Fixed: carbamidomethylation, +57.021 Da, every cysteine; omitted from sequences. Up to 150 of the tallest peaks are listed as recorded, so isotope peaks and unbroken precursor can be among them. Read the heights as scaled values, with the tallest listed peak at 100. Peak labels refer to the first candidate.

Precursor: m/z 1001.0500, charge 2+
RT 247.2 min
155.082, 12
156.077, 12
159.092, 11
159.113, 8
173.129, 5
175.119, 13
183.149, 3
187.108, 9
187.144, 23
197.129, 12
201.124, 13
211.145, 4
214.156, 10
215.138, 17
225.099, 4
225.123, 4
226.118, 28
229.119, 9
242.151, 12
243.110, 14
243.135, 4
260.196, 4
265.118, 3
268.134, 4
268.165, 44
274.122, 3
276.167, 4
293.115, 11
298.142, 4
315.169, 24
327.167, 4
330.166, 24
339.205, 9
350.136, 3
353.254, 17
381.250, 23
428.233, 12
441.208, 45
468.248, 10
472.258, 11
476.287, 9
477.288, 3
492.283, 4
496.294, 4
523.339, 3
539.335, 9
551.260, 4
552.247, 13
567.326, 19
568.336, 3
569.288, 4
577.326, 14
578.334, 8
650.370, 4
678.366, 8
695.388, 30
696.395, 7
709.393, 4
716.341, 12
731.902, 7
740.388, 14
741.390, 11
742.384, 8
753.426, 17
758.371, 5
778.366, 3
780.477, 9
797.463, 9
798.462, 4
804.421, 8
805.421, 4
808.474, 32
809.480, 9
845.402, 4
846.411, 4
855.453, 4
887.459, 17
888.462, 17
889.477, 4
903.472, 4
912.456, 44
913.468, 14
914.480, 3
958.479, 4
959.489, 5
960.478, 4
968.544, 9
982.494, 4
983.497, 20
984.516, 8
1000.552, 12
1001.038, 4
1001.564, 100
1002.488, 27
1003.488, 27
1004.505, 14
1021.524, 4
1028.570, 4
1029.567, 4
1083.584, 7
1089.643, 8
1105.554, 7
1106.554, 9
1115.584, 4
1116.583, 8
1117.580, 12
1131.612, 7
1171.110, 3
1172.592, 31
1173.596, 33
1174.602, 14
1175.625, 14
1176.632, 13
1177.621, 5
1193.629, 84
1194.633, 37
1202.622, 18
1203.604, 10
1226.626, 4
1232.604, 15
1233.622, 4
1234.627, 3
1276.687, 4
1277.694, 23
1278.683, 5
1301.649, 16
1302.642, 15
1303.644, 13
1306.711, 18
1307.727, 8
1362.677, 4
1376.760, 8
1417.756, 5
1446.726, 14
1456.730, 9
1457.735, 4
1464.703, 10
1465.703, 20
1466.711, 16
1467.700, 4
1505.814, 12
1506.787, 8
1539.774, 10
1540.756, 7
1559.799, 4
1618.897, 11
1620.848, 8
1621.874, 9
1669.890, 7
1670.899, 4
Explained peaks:
156.077 y1
243.110 y2
441.208 y4
716.341 y6
912.456 y8
983.497 y9
1193.629 y11
1306.711 y12
1620.848 y14
155.082 b2
268.165 b3
381.250 b4
567.326 b5
695.388 b6
808.474 b7
1089.643 b10
225.099 y2-H2O
551.260 y5-H2O
552.247 y5-NH3
1175.625 y11-H2O
1417.756 y13-NH3
678.366 b6-NH3
353.254 a4
539.335 a5
780.477 a7
327.167 int QPT
339.205 int QLP
472.258 int PVFQ
159.092 immonium W
696.395 b6+i
809.480 b7+i
1176.632 y11-H2O+i
1194.633 y11+i
Sequence: PGLLWQLPLAPVFQPTSH
ID confidence: 0.99
Next best: none
Mass error: -1.5 ppm | Intensity explained: 34% | Cleavages seen: 12 of 17 | Observed mass: 2000.085 Da | Order not fixed by the main ion series: P1-G2, P8-L9, P11-V12, F13-Q14, P15-T16

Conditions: Derived from Homo sapiens. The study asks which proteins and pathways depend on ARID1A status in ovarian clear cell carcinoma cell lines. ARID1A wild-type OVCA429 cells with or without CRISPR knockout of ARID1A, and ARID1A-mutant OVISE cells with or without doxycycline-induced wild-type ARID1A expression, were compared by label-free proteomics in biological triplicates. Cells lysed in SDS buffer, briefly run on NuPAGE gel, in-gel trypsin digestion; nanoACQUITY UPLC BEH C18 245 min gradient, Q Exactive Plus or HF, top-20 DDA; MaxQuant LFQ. Recorded for this sample: strain: OVISE; material: cultured cells; genotype: ARID1A mutant with tet-inducible wild-type ARID1A; treatment: vehicle (DMSO); time: 96 h; medium: RPMI 1640 with 10% fetal calf serum. Ions fragmented via HCD.